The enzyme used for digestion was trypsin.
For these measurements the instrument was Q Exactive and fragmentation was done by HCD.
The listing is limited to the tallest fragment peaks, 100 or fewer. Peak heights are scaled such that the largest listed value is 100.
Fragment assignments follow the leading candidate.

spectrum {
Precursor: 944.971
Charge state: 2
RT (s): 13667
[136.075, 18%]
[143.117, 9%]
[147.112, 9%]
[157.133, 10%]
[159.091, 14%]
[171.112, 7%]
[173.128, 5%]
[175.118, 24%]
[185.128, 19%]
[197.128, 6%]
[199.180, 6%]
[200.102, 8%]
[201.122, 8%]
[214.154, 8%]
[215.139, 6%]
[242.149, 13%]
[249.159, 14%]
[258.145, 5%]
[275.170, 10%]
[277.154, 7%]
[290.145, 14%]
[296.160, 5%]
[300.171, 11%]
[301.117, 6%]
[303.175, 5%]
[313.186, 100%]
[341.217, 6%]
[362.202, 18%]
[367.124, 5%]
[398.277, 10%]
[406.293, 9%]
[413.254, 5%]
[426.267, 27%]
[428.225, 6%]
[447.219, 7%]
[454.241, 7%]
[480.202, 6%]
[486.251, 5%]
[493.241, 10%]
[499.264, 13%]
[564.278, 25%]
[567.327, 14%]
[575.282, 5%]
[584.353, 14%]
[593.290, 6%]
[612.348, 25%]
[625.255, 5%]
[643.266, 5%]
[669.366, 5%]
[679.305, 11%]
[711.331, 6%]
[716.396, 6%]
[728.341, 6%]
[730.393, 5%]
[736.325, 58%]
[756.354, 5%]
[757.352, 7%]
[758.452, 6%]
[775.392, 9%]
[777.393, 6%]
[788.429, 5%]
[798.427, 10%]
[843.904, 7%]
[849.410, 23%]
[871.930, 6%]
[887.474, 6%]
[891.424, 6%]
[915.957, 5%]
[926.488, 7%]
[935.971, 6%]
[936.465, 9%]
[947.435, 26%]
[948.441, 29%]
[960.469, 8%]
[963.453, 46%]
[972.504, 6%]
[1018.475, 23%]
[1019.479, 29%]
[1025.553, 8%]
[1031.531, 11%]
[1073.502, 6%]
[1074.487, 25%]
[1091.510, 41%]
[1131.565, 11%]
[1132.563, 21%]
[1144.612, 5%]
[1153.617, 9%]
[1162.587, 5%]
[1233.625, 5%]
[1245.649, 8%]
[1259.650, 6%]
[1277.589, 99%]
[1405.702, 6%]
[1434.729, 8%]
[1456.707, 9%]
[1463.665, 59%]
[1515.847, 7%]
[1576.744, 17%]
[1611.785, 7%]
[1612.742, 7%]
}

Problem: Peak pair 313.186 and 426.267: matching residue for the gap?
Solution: The observed gap, 113.081, agrees with the residue mass of leucine or isoleucine (L/I), 113.084.

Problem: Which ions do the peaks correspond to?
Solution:
147.112: y1
275.170: y3
362.202: y4
493.241: y5
564.278: y6
679.305: y7
736.325: y8
849.410: y9
963.453: y10
1091.510: y11
1277.589: y12
1463.665: y13
1576.744: y14
185.128: b2
313.186: b3
426.267: b4
612.348: b5
798.427: b6
926.488: b7
1153.617: b9
201.122: y2-NH3
258.145: y3-NH3
1073.502: y11-H2O
1074.487: y11-NH3
843.904: y15-H2O(2+)
296.160: b3-NH3
157.133: a2
398.277: a4
584.353: a5
935.971: precursor-H2O(2+)
143.117: IG-CO internal
171.112: IG internal
200.102: AQ internal
214.154: QL-CO internal
242.149: QL internal
300.171: LW internal
428.225: QLW internal
486.251: LWW internal
499.264: AQLW internal
159.091: imm(W)
936.465: precursor-H2O(2+)+i

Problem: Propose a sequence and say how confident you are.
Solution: LAQLWWQNIGDAMSGAK
Confidence in the match: 99%

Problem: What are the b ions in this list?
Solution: b2, b3, b4, b5, b6, b7 and b9.

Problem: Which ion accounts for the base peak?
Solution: The identity of the m/z 313.186 peak is b3: the first 3 residues (LAQ), charge 1+.

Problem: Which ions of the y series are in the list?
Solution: y1, y3, y4, y5, y6, y7, y8, y9, y10, y11, y12, y13 and y14.